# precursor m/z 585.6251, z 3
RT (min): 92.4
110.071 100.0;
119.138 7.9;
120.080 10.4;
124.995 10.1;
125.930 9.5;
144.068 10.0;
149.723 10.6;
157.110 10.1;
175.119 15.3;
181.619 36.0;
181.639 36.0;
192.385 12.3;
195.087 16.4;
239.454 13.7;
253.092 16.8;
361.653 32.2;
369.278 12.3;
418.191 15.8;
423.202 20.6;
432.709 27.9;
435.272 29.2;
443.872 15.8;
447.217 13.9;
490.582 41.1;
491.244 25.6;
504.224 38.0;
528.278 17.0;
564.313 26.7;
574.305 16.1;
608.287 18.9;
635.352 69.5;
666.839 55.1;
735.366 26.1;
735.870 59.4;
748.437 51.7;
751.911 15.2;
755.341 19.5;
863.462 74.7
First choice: GDIHGQFHDLAELFR (99%)
Monoisotopic mass: 1753.8536 Da
Precursor error: -0.1 ppm
Explained intensity: 65%
Cleavages seen: 11 of 14
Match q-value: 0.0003
Observed mass: 1753.853 Da
Fragment matches: [(110.071, "imm. H"), (863.462, "y7"), (635.352, "y5"), (666.839, "y11(2+)"), (748.437, "y6"), (490.582, "y12(3+)"), (504.224, "b9(2+)"), (435.272, "y3"), (564.313, "y4"), (735.366, "y12(2+)"), (423.202, "b4"), (755.341, "b7"), (608.287, "b6"), (528.278, "y13(3+)"), (253.092, "HD internal"), (195.087, "HG internal"), (574.305, "y9(2+)"), (175.119, "y1"), (120.080, "imm. F"), (157.110, "y1-18")]

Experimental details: The origin of the sample is Arabidopsis thaliana. Recorded for this sample: genotype: DCS2 overexpression (YFP tag); treatment: immunoprecipitation bait DCS2 (YFP tag). The peptides result from digestion with trypsin. The measurements used Orbitrap Fusion as the mass spectrometer and HCD for fragmentation.